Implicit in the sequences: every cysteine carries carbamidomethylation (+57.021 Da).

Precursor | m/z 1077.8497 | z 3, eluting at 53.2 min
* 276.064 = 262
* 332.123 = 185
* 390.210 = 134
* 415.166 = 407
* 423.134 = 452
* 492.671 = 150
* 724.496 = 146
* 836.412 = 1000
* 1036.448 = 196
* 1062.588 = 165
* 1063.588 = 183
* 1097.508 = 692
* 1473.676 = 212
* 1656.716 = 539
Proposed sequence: DCFIVYQGHHGDVGAPMADVILPGAAYTEK
How sure: uncertain
Measured neutral mass: 3230.527 Da
Fragment ions: 276.064 is b2, 415.166 is int(PMAD), 423.134 is b3, 836.412 is y8, 1062.588 is y10, 1063.588 is y10 isotope, 1656.716 is b15

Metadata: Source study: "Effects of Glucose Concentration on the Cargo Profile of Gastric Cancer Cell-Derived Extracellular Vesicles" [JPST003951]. The sample was prepared from Mus musculus. The sample: strain: GAN-KP gastric cancer cells; material: extracellular vesicles from conditioned medium. The proteins had been digested by trypsin. Instrument of acquisition: Q Exactive.